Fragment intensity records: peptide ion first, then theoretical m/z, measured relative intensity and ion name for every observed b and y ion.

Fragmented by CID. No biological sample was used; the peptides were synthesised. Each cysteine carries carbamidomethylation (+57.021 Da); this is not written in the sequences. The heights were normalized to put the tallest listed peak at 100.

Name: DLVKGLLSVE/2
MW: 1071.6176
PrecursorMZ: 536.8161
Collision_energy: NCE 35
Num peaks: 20
229.118 29 b2
247.129 17 y2
328.187 24 b3
334.161 36 y3
373.226 1 y7(2+)
413.755 8 b8(2+)
422.761 13 y8(2+)
447.245 29 y4
456.282 7 b4
463.289 41 b9(2+)
479.303 15 y9(2+)
513.303 8 b5
560.329 2 y5
617.350 20 y6
626.387 32 b6
739.471 81 b7
745.445 48 y7
826.503 44 b8
844.514 50 y8
925.572 100 b9

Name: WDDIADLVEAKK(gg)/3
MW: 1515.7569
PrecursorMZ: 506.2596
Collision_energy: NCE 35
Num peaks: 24
230.648 1 y3(2+)
261.156 7 y1
295.169 5 y4(2+)
302.114 5 b2
344.703 25 y5(2+)
389.251 11 y2
401.245 10 y6(2+)
417.140 4 b3
458.759 7 y7(2+)
460.288 33 y3
494.277 40 y8(2+)
530.225 6 b4
550.819 5 y9(2+)
589.330 100 y4
601.262 4 b5
608.333 24 y10(2+)
628.812 5 b11(2+)
665.846 13 y11(2+)
688.399 17 y5
716.289 19 b6
801.483 2 y6
829.373 44 b7
928.441 6 b8
1057.484 1 b9

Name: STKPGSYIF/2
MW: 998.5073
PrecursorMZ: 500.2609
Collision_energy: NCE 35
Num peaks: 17
166.086 37 y1
189.087 7 b2
279.170 11 y2
317.182 16 b3
361.179 6 b7(2+)
406.221 2 y7(2+)
414.235 1 b4
417.721 34 b8(2+)
442.234 6 y3
456.745 4 y8(2+)
471.256 6 b5
558.288 6 b6
586.287 2 y5
683.340 45 y6
721.352 45 b7
811.435 25 y7
834.436 100 b8

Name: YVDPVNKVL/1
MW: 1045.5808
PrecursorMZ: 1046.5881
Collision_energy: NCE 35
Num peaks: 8
473.308 4 y4
572.377 1 y5
574.287 7 b5
669.429 57 y6
688.330 13 b6
784.456 9 y7
816.425 21 b7
915.493 100 b8